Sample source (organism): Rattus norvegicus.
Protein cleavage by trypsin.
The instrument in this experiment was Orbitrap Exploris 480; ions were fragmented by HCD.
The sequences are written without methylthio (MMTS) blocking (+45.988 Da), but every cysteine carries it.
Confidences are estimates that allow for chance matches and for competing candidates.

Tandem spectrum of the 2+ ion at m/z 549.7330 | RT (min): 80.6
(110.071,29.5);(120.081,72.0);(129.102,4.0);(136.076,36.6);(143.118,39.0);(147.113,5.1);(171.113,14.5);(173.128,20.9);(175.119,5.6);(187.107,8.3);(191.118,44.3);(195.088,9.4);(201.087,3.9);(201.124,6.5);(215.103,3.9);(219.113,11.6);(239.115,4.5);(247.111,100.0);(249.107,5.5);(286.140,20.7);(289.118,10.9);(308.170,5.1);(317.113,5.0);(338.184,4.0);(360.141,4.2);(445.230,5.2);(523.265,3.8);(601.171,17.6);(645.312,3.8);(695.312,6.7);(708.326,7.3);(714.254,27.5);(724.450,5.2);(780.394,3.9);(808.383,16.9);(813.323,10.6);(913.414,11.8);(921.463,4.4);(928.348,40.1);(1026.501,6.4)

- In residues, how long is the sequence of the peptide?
  Length: 9 residues.

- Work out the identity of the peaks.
    143.118 a2
  171.113 b2
  175.119 y1
  286.140 b3
  601.171 y4
  714.254 y5
  813.323 y6
  928.348 y7

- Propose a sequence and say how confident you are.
  1. AVDVLCQCR (99%)